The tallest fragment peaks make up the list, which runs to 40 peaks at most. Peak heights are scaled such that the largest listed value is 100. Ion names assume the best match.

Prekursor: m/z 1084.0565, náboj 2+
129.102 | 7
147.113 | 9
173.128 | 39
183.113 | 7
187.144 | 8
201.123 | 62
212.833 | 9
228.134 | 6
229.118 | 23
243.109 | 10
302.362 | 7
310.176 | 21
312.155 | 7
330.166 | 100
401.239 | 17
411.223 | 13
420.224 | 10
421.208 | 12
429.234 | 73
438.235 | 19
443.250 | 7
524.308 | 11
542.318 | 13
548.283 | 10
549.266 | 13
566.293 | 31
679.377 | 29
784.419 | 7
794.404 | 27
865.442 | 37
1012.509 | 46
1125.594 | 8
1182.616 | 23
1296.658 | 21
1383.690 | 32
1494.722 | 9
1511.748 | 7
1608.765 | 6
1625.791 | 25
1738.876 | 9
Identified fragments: 129.102 = y1-H2O | 147.113 = y1 | 173.128 = a2 | 183.113 = b2-H2O | 201.123 = b2 | 228.134 = int IN | 229.118 = int VE | 243.109 = int NQ | 310.176 = y2 | 312.155 = b3-H2O | 330.166 = b3 | 401.239 = a4 | 411.223 = b4-H2O | 420.224 = y3-H2O | 421.208 = y3-NH3 | 429.234 = b4 | 438.235 = y3 | 524.308 = b5-H2O | 542.318 = b5 | 548.283 = y4-H2O | 549.266 = y4-NH3 | 566.293 = y4 | 679.377 = y5 | 784.419 = b7 | 794.404 = y6 | 865.442 = y7 | 1012.509 = y8 | 1125.594 = y9 | 1182.616 = y10 | 1296.658 = y11 | 1383.690 = y12 | 1494.722 = y13-NH3 | 1511.748 = y13 | 1608.765 = y14-NH3 | 1625.791 = y14 | 1738.876 = y15
Proposed peptides:
1. TVEVINQSNGLFADIQQYK: confident
Mods: none
Calculated mass: 2166.0957 Da
Error: +1.3 ppm
Share of listed intensity explained: 96%
Backbone bonds with an ion: 17 of 18
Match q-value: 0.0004
Observed mass: 2166.098 Da

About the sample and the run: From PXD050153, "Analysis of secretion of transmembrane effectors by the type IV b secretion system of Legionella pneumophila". Source organism: Legionella pneumophila. Proteolytic enzyme: trypsin. Instrument used: Q Exactive. Fragmentation used: HCD.